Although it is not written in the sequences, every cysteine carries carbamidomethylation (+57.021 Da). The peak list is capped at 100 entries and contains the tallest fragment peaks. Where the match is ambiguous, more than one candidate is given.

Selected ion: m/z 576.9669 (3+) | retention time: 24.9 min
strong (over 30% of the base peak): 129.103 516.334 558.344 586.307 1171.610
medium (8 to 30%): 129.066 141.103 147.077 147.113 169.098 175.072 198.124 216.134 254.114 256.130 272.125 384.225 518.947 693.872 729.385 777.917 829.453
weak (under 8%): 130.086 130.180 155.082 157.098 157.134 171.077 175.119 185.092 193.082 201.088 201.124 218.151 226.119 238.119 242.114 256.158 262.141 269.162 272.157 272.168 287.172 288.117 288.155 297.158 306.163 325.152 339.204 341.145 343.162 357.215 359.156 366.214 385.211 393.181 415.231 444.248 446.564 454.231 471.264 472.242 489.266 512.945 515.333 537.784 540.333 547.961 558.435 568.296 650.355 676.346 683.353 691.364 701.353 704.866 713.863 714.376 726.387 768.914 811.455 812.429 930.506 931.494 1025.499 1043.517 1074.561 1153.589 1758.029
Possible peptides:
1) SSPASKPGSTPSRPSSAK: very strong
Calculated mass: 1727.8802 Da | Error: -0.8 ppm | Bonds covered: 12 of 17 | From protein: Microtubule-associated protein RP/EB family member 2 (Mapre2, Q8R001) | Taxon: Mus musculus | Observed mass: 1727.879 Da | Order not fixed by the main ion series: G8-S9, P11-R13, P14-S16
Peak assignments: 586.31 (y12 2+); 129.10 (y1-H2O); 1171.61 (y12); 518.95 (y16 3+); 147.08 (a2); 272.13 (b3); 829.45 (y8); 777.92 (y16 2+); 256.13 (internal SPA); 384.23 (internal PASK); 175.07 (b2); 693.87 (y14 2+); 147.11 (y1); 729.39 (y15 2+); 254.11 (b3-H2O); 650.36 (y13 2+); 130.09 (y1-NH3); 238.12 (internal SPA-H2O); 415.23 (y8 2+); 325.15 (b4-H2O); 1074.56 (y11); 343.16 (b4); 201.12 (y2-NH3); 930.51 (y9); 287.17 (y3-H2O); 472.24 (y5-NH3); 489.27 (y5); 537.78 (y11 2+); 242.11 (internal PGS); 218.15 (y2); 768.91 (y16-H2O 2+); 812.43 (y8-NH3); 547.96 (y17 3+); 1153.59 (y12-H2O); 288.16 (y3-NH3)

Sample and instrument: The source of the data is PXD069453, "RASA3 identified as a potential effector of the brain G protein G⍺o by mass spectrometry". organism=Mus musculus. Conditions of this sample: material: whole brain lysate immunoprecipitate; treatment: anti-Gαo IP, GTPγS; dose: 100 µM nucleotide; extract: gel plug in-gel tryptic digest. Protease used: trypsin. Instrument: Q Exactive Plus, HCD.